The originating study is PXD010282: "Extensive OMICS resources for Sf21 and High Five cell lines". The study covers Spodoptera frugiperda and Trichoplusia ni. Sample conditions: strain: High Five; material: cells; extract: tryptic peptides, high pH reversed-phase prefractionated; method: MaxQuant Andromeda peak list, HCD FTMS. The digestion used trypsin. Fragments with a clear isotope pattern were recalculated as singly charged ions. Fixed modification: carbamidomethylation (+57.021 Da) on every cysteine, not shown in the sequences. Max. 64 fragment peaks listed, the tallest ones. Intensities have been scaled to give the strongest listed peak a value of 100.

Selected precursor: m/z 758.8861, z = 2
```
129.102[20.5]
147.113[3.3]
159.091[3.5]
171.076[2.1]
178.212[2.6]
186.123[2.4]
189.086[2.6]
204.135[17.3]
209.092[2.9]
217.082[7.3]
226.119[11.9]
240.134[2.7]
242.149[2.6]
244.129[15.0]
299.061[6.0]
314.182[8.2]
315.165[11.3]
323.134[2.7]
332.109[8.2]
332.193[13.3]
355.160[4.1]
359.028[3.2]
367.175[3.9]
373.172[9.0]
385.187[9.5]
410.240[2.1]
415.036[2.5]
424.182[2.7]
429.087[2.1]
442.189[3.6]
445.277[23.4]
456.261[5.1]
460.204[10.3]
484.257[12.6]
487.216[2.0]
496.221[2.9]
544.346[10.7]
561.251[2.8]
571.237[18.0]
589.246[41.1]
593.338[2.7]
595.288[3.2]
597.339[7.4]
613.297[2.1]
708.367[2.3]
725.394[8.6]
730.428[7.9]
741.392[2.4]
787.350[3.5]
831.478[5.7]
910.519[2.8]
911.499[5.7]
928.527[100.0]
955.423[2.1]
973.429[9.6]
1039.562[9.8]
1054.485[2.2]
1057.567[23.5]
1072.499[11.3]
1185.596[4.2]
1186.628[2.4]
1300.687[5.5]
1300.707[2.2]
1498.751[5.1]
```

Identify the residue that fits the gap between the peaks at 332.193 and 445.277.
The gap equals 113.084 and corresponds to leucine or isoleucine (L/I), which has a residue mass of 113.084.

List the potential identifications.
  TDDKEPTWVLQGK (99%)

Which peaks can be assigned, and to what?
147.113 → y1
204.135 → y2
332.193 → y3
445.277 → y4
544.346 → y5
730.428 → y6
831.478 → y7
928.527 → y8
1057.567 → y9
593.338 → y10^2
1300.687 → y11
708.367 → y12^2
217.082 → b2
332.109 → b3
460.204 → b4
589.246 → b5
787.350 → b7
973.429 → b8
487.216 → b8^2
1072.499 → b9
1185.596 → b10
129.102 → y1-H2O
186.123 → y2-H2O
314.182 → y3-H2O
315.165 → y3-NH3
910.519 → y8-H2O
911.499 → y8-NH3
456.261 → y8-NH3^2
1039.562 → y9-H2O
442.189 → b4-H2O
571.237 → b5-H2O
955.423 → b8-H2O
1054.485 → b9-H2O
189.086 → a2
561.251 → a5
242.149 → internal LQ
244.129 → internal DK
355.160 → internal DKE-H2O
367.175 → internal PTW-H2O
373.172 → internal DKE
385.187 → internal PTW
484.257 → internal PTWV
597.339 → internal PTWVL
159.091 → imm. W

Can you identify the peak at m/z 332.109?
The peak at m/z 332.109 is assigned to b3, which represents the first 3 residues (TDD), charge 1+.

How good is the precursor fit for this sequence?
The calculated m/z is 758.8857, so the error is +0.5 ppm.

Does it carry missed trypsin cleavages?
The missed-cleavage count is 1, with no cut after K4.

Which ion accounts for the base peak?
The identity of the m/z 928.527 peak is y8: the last 8 residues (PTWVLQGK), charge 1+.